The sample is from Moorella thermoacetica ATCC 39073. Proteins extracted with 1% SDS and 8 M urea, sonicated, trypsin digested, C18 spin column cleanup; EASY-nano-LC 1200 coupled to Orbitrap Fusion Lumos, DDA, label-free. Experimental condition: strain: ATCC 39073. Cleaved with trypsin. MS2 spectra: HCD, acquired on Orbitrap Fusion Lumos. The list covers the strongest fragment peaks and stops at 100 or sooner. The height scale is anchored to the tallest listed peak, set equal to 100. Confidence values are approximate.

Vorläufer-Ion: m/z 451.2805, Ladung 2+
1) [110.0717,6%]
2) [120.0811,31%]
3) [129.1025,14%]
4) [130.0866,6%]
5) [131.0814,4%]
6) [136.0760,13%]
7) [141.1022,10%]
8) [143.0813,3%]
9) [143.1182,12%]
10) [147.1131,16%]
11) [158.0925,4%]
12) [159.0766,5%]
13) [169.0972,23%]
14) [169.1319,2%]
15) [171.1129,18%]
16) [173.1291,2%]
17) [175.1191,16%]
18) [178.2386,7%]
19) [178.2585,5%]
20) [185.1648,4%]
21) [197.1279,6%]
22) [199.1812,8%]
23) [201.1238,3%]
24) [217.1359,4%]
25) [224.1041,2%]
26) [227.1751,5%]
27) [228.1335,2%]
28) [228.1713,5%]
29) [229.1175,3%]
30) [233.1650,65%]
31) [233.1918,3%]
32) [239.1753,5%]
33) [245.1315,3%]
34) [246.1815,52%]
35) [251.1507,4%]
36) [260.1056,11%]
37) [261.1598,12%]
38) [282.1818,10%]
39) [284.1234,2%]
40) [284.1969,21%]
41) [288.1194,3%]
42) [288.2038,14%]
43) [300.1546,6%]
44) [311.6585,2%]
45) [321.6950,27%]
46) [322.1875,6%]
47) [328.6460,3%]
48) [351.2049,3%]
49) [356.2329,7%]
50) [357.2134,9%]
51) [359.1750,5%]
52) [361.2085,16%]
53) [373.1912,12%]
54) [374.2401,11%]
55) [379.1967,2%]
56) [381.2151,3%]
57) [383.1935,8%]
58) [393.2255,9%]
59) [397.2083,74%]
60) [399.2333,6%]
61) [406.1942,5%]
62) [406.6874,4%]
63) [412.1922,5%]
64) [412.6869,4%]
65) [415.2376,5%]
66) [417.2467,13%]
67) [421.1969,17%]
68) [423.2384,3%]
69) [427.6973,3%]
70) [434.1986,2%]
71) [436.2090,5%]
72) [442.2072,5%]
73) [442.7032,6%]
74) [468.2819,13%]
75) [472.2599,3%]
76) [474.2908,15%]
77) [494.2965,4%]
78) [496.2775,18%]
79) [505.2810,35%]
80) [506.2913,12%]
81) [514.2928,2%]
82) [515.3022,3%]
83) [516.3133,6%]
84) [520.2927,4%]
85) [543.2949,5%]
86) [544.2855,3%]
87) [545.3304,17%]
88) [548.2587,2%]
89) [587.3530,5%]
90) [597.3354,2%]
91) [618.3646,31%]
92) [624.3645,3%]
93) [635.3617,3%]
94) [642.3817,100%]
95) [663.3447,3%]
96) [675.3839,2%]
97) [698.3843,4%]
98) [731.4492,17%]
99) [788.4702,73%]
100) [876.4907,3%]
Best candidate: IGLLMQVK - 99%
Molecular formula: C41H76N10O10S; Monoisotopic mass: 900.5467 Da; Share of listed intensity explained: 31%; Bond coverage: 7 of 7; Measured neutral mass: 900.546 Da; Termini: one end was not made by the enzyme; Order taken from the database: none
Fragment matches: {"129.10": "y1-H2O", "130.09": "y1-NH3", "143.12": "a2", "147.11": "y1", "171.11": "b2", "228.17": "y2-H2O", "246.18": "y2", "284.20": "b3", "357.21": "y3-NH3", "359.18": "MQV internal", "373.19": "LMQ internal", "374.24": "y3", "415.24": "GLLM internal", "472.26": "LMQV internal", "505.28": "y4", "618.36": "y5", "731.45": "y6", "788.47": "y7"}